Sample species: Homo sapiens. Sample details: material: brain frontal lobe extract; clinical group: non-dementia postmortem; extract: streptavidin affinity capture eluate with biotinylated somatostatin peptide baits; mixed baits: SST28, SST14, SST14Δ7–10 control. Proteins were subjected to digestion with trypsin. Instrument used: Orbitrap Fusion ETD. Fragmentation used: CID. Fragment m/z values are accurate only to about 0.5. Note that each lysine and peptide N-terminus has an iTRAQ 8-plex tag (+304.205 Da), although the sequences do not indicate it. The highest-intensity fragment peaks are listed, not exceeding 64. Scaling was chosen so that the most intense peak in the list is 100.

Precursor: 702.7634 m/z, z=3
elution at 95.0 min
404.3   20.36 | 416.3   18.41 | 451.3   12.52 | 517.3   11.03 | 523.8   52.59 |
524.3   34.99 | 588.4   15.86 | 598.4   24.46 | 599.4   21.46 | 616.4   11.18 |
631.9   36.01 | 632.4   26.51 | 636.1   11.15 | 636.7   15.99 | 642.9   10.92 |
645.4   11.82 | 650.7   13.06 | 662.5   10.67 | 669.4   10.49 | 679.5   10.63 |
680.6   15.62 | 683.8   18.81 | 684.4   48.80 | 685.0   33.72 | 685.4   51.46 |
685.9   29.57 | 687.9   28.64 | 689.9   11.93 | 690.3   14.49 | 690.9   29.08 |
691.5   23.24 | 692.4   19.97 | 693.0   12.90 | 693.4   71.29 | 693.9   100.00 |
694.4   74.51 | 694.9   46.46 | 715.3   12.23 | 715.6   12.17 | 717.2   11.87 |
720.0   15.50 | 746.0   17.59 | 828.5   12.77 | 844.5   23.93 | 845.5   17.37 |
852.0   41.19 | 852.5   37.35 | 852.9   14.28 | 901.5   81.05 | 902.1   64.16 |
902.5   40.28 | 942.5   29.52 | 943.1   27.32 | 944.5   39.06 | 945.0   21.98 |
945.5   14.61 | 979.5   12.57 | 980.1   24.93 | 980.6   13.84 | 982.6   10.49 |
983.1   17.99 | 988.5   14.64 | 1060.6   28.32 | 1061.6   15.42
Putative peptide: VLVLDTDYKK
Confidence: 98%
Modifications: only the fixed ones | Calculated mass: 2105.2864 Da | Precursor error: -8.6 ppm | Bond coverage: 6 of 9 | Organism: Bos taurus | Measured neutral mass: 2105.268 Da | Order not shown by the fragments: L4-D5, T6-D7, Y8-K9
Explained peaks:
y3++: 523.8
y9++: 852.0
y5++: 631.9
b7: 1060.6
b3-H2O: 598.4
b5: 844.5
b1: 404.3
y7++: 746.0
a3: 588.4
b7 iso1: 1061.6
b9++: 828.5
y1: 451.3
b3: 616.4
b2: 517.3